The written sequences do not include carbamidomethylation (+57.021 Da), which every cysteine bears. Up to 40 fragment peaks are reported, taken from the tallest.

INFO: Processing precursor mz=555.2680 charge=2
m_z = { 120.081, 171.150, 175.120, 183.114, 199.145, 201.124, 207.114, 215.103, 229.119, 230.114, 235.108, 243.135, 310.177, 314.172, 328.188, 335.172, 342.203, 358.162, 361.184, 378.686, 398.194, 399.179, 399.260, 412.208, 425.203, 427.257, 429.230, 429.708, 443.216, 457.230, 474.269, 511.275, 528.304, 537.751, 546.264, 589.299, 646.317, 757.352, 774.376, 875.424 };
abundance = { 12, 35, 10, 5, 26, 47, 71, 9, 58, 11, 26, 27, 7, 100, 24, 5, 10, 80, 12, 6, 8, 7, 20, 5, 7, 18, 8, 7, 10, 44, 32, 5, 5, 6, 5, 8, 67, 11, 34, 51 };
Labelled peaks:
120.08	F immonium
175.12	y1
207.11	a2
235.11	b2
361.18	y3
378.69	y7-H2O++
474.27	y4
546.26	precursor-H2O++
589.30	y5
646.32	y6
757.35	y7-NH3
774.38	y7
875.42	y8
Proposed peptide: SFTQGDLGER (99%)
Chemical formula: C46H72N14O18 | Error: +5.9 ppm | Share of listed intensity explained: 37% | Precursor neutral mass: 1108.521 Da | Residues whose order the peaks leave open: S1-F2, G8-E9

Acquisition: Source organism: Homo sapiens. Tandem mass spectra were obtained by HCD.